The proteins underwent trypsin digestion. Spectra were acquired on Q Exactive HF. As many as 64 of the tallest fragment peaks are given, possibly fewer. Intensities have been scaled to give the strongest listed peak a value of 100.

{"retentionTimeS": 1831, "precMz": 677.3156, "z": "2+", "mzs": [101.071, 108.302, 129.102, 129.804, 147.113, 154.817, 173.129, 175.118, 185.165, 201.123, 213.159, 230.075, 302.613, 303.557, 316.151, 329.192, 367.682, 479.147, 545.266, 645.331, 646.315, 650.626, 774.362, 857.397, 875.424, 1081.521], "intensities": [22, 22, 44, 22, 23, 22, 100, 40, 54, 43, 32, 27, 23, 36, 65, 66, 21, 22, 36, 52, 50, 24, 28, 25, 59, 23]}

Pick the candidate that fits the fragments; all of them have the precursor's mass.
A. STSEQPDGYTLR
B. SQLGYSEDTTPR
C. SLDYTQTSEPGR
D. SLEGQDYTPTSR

Answer: C (SLDYTQTSEPGR).

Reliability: 0.99
Fragment ions: 175.118 (y1) | 329.192 (y3) | 545.266 (y5) | 646.315 (y6) | 875.424 (y8) | 201.123 (b2) | 316.151 (b3) | 173.129 (a2) | 101.071 (imm. Q)